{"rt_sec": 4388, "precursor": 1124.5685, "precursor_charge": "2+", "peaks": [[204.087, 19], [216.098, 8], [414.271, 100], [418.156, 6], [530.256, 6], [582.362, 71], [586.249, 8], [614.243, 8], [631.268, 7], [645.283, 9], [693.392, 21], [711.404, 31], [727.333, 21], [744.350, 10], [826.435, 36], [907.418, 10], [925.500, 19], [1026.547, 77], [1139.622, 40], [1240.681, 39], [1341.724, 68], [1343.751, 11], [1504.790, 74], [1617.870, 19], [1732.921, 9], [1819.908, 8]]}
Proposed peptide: VDTNSNLYTTITVDEPAPGLK (confidence 99%)
PTMs: none | Elemental formula: C98H158N24O36 | Explained intensity: 91% | Protein match: Voltage-dependent anion-selective channel protein (LOC101250327, A0A3Q7EA80) | Protein positions: 71-91 | Organism: Solanum lycopersicum
Peak identities: 414.271 = y4 | 582.362 = y6 +PA | 711.404 = y7 +E | 826.435 = y8 +D | 925.500 = y9 +V | 1026.547 = y10 +T | 1139.622 = y11 +I | 1240.681 = y12 +T | 1341.724 = y13 +T | 1504.790 = y14 +Y | 1617.870 = y15 +L | 631.268 = b6 | 744.350 = b7 +L | 907.418 = b8 +Y | 693.392 = y7-H2O | 614.243 = b6-NH3 | 727.333 = b7-NH3 | 216.098 = internal TN | 418.156 = internal DTNS

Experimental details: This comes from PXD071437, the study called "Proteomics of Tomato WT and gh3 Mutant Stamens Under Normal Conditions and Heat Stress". Source species: Solanum lycopersicum. The sample: strain: Micro-Tom; material: stamens from 10 mm floral buds. The protein sample was treated with trypsin for digestion. The peptides were measured on Q Exactive.